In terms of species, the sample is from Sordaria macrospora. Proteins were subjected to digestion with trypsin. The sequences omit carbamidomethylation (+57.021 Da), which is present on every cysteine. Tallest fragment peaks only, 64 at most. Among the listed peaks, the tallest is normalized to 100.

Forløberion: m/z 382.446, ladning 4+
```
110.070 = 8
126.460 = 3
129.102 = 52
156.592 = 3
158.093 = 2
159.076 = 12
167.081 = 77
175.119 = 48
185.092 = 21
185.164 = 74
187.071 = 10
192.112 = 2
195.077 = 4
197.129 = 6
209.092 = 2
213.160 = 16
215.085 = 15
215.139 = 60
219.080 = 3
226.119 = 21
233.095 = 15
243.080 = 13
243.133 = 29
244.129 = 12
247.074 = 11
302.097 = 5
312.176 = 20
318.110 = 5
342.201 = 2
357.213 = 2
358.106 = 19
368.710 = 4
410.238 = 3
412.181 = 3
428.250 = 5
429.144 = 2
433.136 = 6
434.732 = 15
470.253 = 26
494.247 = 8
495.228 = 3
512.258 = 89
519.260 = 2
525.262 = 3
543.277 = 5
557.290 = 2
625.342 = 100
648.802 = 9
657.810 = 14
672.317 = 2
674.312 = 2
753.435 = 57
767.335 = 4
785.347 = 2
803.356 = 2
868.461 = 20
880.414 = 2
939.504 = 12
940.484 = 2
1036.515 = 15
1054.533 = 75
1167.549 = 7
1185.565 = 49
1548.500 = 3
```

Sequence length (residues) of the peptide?
Number of residues: 13.

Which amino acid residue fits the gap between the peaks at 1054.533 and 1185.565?
The spacing of 131.032 matches methionine (M), whose residue mass is 131.040.

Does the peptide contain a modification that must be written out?
Modifications to report: none.

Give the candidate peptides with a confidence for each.
VLEMDADKLEAHR [firm, 99%]

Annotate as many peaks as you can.
mz,ion
175.119,y1
312.176,y2
156.592,y2^2
192.112,y3^2
512.258,y4
625.342,y5
753.435,y6
868.461,y7
434.732,y7^2
939.504,y8
470.253,y8^2
1054.533,y9
1185.565,y10
657.810,y11^2
213.160,b2
342.201,b3
158.093,y1-17
494.247,y4-18
495.228,y4-17
368.710,y6-17^2
1036.515,y9-18
519.260,y9-17^2
1167.549,y10-18
648.802,y11-18^2
185.164,a2
159.076,int(DA-28)
187.071,int(DA)
215.139,int(LE-28)
219.080,int(MD-28)
243.133,int(LE)
244.129,int(DK)
247.074,int(MD)
302.097,int(DAD)
318.110,int(MDA)
357.213,int(DKL)
428.250,int(ADKL)
433.136,int(MDAD)
110.070,immonium H

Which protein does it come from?
NAD-dependent epimerase/dehydratase domain-containing protein (SMACR_09186, A0A8S8ZFX3), residues 251 to 263.

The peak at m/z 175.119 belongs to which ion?
The ion y1 gives the peak at m/z 175.119; it corresponds to the last residue (R), charge 1+.

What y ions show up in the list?
y1, y2, y3, y4, y5, y6, y7, y8, y9, y10 and y11.